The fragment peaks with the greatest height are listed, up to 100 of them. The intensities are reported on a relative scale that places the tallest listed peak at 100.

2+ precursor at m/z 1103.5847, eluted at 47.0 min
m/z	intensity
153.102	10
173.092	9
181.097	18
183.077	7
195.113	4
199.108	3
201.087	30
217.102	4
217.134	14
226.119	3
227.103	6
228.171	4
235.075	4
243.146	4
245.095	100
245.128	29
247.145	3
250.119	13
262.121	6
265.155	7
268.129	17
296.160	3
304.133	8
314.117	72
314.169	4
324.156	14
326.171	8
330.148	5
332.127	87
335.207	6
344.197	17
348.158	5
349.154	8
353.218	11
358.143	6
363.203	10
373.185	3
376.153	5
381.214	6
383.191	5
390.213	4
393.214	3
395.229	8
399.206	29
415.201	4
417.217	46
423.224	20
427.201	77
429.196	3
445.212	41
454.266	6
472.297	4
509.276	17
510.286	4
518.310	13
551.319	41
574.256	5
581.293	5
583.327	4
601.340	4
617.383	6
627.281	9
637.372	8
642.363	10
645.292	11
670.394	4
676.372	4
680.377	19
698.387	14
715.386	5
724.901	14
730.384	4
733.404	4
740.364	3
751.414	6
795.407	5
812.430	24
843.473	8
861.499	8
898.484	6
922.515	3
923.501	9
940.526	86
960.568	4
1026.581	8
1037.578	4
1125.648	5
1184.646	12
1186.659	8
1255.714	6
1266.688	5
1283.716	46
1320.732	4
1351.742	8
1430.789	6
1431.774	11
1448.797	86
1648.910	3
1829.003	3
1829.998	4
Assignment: EAIPM[+15.9949]SIPPEVKFNKPFVF
Certainty: 0.99
Theoretical neutral mass: 2205.1544 Da
Error: +0.2 ppm
Explained intensity: 20%
Bond coverage: 13 of 18
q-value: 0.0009
Protein: Alpha-1-antitrypsin (SERPINA1, P01009)
Taxon: Homo sapiens
Order not shown by the fragments: E1-A2, P4-M5, P9-E10, P16-F17, V18-F19
Ions assigned: y2 (265.155), y4 (509.276), y5 (637.372), y6 (751.414), y7 (898.484), y8 (1026.581), y9 (1125.648), y11 (1351.742), y11 2+ (676.372), y12 (1448.797), y12 2+ (724.901), y14 (1648.910), b2 (201.087), b3 (314.169), b6 (645.292), y2-H2O (247.145), y12-H2O (1430.789), y12-NH3 (1431.774), y16-CH4SO (1829.003), b2-H2O (183.077), b3-H2O (296.160), b4-H2O (393.214), b6-CH4SO (581.293), b6-H2O (627.281), b7-H2O (740.364), a2 (173.092), y16-CH4SO isotope (1829.998)

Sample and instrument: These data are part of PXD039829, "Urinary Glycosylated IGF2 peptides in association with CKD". The sample material stems from Homo sapiens. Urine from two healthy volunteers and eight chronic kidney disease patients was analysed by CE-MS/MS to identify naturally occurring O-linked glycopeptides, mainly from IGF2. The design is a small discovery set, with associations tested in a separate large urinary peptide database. Conditions of this sample: material: urine; method: CE-MS/MS, Orbitrap Velos, positive mode, HCD. These peptides were analyzed without prior protease digestion.